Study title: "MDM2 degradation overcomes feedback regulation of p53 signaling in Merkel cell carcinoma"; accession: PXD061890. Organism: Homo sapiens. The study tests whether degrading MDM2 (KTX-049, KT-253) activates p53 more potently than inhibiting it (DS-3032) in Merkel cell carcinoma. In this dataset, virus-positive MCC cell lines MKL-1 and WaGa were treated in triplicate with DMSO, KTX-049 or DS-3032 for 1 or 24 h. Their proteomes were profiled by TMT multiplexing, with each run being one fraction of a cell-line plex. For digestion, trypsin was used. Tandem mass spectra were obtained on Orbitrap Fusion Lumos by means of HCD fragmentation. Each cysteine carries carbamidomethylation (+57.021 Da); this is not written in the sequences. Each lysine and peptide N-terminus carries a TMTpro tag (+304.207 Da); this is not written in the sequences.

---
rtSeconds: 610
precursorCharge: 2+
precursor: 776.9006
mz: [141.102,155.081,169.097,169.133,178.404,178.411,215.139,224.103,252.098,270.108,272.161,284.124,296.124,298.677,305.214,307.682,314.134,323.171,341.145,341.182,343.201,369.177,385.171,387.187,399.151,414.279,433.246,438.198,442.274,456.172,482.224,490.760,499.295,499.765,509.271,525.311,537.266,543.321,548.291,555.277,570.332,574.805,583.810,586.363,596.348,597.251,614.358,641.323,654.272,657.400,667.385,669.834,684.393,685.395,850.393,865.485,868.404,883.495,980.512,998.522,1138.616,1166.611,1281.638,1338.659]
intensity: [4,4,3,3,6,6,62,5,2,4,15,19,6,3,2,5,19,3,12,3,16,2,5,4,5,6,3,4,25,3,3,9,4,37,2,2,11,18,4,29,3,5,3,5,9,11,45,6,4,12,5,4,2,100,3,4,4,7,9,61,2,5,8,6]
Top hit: HTAAPTDPADGPV
How sure: secure
PTMs: only the fixed ones
Monoisotopic mass: 1551.7854 Da
Error: +0.8 ppm
Share of listed intensity explained: 91%
Source protein: Proteolipid protein 2 (PLP2, Q04941)
Position in protein: 140-152
Protein's organism: Homo sapiens
Stretches of unproven order: P5-T6, P12-V13
Annotation: 141.102 (int AP-CO), 155.081 (int GP), 169.097 (int AP), 215.139 (y(2)), 270.108 (int DGP), 272.161 (y(3)), 284.124 (int DPA), 296.124 (int PTD-H2O), 305.214 (intact tag), 314.134 (int PTD), 341.145 (int PADG), 341.182 (int TAAP), 369.177 (y(4)-H2O), 385.171 (int APTD), 387.187 (y(4)), 399.151 (int DPAD), 414.279 (a(1)), 433.246 (b(6)-H2O^2+), 438.198 (int PADGP), 442.274 (b(1)), 482.224 (int PTDPA), 490.760 (b(7)-H2O^2+), 499.765 (b(7)^2+), 525.311 (b(2)-H2O), 537.266 (y(6)-H2O), 543.321 (b(2)), 548.291 (b(8)^2+), 555.277 (y(6)), 574.805 (b(9)-H2O^2+), 583.810 (b(9)^2+), 586.363 (a(3)), 596.348 (b(3)-H2O), 597.251 (int PTDPAD), 614.358 (b(3)), 641.323 (b(10)^2+), 657.400 (a(4)), 667.385 (b(4)-H2O), 669.834 (b(11)^2+), 685.395 (b(4)), 850.393 (y(9)-H2O), 865.485 (b(6)-H2O), 868.404 (y(9)), 883.495 (b(6)), 980.512 (b(7)-H2O), 998.522 (b(7)), 1138.616 (a(9)), 1166.611 (b(9)), 1281.638 (b(10)), 1338.659 (b(11))